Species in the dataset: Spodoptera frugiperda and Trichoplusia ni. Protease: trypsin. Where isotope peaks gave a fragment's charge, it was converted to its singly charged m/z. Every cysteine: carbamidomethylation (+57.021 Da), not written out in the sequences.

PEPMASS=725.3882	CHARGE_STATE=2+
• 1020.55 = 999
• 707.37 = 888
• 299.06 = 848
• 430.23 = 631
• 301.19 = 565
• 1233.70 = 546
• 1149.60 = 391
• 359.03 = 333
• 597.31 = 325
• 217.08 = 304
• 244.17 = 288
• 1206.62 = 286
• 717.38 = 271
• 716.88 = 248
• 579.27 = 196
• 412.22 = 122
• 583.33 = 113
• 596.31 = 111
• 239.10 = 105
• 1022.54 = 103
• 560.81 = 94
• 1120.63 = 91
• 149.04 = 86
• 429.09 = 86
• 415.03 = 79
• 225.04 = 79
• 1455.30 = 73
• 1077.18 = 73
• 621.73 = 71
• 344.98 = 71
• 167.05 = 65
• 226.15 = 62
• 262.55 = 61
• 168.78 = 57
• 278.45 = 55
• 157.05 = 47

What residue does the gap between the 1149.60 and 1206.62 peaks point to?
The gap is 57.02, which matches glycine (G), residue mass 57.02.

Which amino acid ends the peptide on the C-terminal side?
Residue: lysine (K).

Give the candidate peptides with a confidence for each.
SELPRPKPDEGPK (confidence 99%)

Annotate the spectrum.
217.08 b2; 226.15 y2-H2O; 244.17 y2; 301.19 y3; 412.22 y4-H2O; 430.23 y4; 560.81 y10^2; 583.33 b5; 716.88 p-NH3^2; 717.38 p-NH3^2 isotope; 1020.55 b9; 1149.60 b10; 1206.62 b11; 1233.70 y11

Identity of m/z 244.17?
m/z 244.17 represents y2, namely the last 2 residues (PK), charge 1+.

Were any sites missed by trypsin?
Count: 0.